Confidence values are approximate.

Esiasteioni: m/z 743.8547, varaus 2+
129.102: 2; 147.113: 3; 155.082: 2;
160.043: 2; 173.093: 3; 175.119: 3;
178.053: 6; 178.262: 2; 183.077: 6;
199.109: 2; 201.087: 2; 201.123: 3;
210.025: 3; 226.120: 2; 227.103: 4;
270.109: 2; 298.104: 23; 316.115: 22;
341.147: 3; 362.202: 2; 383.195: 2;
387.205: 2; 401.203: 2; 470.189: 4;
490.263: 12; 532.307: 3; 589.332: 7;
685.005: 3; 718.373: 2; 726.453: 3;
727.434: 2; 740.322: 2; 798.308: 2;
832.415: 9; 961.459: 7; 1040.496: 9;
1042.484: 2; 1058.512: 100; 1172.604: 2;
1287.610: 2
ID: EADLPENEVGNTAK, 99%
Modified residues: none | Elemental formula: C61H99N17O26 | Calculated mass: 1485.6947 Da | Error: +0.1 ppm | Intensity explained: 82% | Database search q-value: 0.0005 | Protein match: Centromere protein Q (Cenpq, Q9CPQ5) | Protein positions: 26-39 | Observed mass: 1485.695 Da | Residues whose order the peaks leave open: E1-A2, G10-A13
Peaks accounted for: y10 (1058.512), b3-H2O (298.104), b3 (316.115), y5 (490.263), y8 (832.415), y10-H2O (1040.496), y6 (589.332), y9 (961.459), b2-H2O (183.077), int PENE (470.189), int PE (227.103), y2-NH3 (201.123), y1 (147.113), a2 (173.093), int PEN (341.147), int PE-CO (199.109), y1-H2O (129.102), b2 (201.087), y7 (718.373)

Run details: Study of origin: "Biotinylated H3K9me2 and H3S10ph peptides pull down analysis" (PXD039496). Organism of origin: Mus musculus. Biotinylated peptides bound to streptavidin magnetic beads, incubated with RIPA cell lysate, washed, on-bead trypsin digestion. The sample: strain: EGFP-SSC cell line; material: spermatogonial stem cell lysate; treatment: H3S10ph peptide bait; time: 48 h differentiation co-culture; extract: biotin-streptavidin peptide pull-down, on-bead digest. The peptides result from digestion with trypsin. Spectra from Orbitrap Fusion Lumos. Processing: isotope clusters collapsed and converted to charge 1; other peaks left as measured.